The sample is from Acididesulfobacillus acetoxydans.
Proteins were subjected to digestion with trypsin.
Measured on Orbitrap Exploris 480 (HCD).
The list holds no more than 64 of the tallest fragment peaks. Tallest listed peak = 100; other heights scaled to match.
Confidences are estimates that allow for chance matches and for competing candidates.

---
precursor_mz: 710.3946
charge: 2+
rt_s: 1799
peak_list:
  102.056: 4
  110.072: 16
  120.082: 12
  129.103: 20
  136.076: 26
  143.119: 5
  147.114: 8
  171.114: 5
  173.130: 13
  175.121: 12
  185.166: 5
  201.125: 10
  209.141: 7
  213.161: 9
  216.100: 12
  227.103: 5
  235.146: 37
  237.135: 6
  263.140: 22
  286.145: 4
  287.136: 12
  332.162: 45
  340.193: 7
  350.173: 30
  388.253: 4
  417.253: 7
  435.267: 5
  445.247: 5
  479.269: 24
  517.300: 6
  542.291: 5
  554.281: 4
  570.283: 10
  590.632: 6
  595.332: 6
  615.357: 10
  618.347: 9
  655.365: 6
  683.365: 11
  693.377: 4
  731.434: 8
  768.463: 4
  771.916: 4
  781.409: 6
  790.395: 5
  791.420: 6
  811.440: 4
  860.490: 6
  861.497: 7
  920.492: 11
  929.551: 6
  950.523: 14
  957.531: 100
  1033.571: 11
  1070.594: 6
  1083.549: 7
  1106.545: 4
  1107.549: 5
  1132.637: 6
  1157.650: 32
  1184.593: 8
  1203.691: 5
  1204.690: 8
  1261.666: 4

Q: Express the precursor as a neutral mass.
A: 1418.775 Da, which is the difference m/z − 1.00728 multiplied by 2.

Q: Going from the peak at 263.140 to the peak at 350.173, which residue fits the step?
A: Gap: 87.033 | Match: serine (S) | Residue mass: 87.032

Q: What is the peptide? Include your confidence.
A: VYSLPELTEIQK
Confidence: 0.99

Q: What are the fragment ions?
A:
102.06  E immonium
129.10  y1-H2O
136.08  Y immonium
147.11  y1
173.13  int(SL-CO)
201.13  int(SL)
227.10  int(PE)
235.15  a2
263.14  b2
332.16  b3-H2O
350.17  b3
445.25  b4-H2O
479.27  y8²⁺
517.30  y4
570.28  int(PELTE)
618.35  y5
683.37  int(PELTEI)
731.43  y6
957.53  y8
1157.65  y10

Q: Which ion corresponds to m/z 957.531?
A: The peak at m/z 957.531 is assigned to y8, which represents the last 8 residues (PELTEIQK), charge 1+.

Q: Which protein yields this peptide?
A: Nicotinate phosphoribosyltransferase (DEACI_0507, A0A8S0Y237), residues 415 to 426.